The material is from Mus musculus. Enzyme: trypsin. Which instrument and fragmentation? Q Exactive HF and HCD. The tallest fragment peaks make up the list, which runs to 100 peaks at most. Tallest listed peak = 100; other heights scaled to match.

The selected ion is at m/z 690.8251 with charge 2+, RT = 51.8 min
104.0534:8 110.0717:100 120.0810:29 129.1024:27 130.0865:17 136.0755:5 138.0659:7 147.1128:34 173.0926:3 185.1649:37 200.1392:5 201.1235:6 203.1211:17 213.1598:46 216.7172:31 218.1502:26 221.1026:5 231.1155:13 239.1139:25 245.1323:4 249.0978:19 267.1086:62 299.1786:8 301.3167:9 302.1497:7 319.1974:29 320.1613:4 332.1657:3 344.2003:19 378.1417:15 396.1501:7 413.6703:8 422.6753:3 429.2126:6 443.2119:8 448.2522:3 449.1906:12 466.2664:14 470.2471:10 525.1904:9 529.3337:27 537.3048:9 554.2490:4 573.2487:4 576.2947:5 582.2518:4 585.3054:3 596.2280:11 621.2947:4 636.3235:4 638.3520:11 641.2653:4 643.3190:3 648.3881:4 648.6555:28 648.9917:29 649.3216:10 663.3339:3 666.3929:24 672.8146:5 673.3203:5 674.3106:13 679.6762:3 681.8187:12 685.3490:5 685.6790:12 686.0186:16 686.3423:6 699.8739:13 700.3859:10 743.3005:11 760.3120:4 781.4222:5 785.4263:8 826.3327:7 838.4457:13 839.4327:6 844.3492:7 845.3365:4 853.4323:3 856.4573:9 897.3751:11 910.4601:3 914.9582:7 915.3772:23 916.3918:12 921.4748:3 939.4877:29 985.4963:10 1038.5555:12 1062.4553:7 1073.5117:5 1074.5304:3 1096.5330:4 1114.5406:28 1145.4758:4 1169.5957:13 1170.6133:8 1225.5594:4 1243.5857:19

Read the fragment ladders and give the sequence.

The precursor at m/z 690.8251 with charge 2+ has a neutral mass of 1379.636 Da.

The y ladder begins at 19.018 (water plus a proton) and is read from the C-terminus:
y1 147.1128: +128.0950 = K
y2 218.1502: +71.0374 = A
y3 319.1974: +101.0472 = T
y4 466.2664: +147.0690 = F
y5 537.3048: +71.0384 = A
y6 638.3520: +101.0472 = T
y7 785.4263: +147.0743 = F
y8 856.4573: +71.0310 = A
y9 985.4963: +129.0390 = E
y10 1114.5406: +129.0443 = E
y11 1243.5857: +129.0451 = E
Remaining mass between the last y ion and MH+: 137.06 = H

b fragments, read from the N-terminus, starting with one proton (1.007):
b2 267.1086: +266.1013 = a gap, perhaps E + H
b3 396.1501: +129.0415 = E
b4 525.1904: +129.0403 = E
b5 596.2280: +71.0376 = A
b6 743.3005: +147.0725 = F
b7 844.3492: +101.0487 = T
b8 915.3772: +71.0280 = A
b9 1062.4553: +147.0781 = F
Going from the last b ion to the whole peptide (MH+ minus water): 300.18 = unidentified residues

HEEEAFTAFTAK, calculated mass 1379.636 Da, is the peptide that was matched.

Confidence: very high, 99%
Fragment ions: 110.0717 -> Imm-H; 120.0810 -> Imm-F; 129.1024 -> y1-H2O; 130.0865 -> y1-NH3; 147.1128 -> y1; 173.0926 -> int(TA); 200.1392 -> y2-H2O; 201.1235 -> y2-NH3; 218.1502 -> y2; 239.1139 -> a2; 249.0978 -> b2-H2O; 267.1086 -> b2; 302.1497 -> int(AFT-H2O); 319.1974 -> y3; 320.1613 -> int(AFT); 378.1417 -> b3-H2O; 396.1501 -> b3; 413.6703 -> b7-H2O 2+; 422.6753 -> b7 2+; 448.2522 -> y4-H2O; 449.1906 -> b8-H2O 2+; 466.2664 -> y4; 525.1904 -> b4; 537.3048 -> y5; 573.2487 -> b10-H2O 2+; 582.2518 -> b10 2+; 596.2280 -> b5; 638.3520 -> y6; 681.8187 -> p-H2O 2+; 743.3005 -> b6; 785.4263 -> y7; 826.3327 -> b7-H2O; 838.4457 -> y8-H2O; 839.4327 -> y8-NH3; 844.3492 -> b7; 856.4573 -> y8; 897.3751 -> b8-H2O; 915.3772 -> b8; 985.4963 -> y9; 1062.4553 -> b9; 1096.5330 -> y10-H2O; 1114.5406 -> y10; 1145.4758 -> b10-H2O; 1225.5594 -> y11-H2O; 1243.5857 -> y11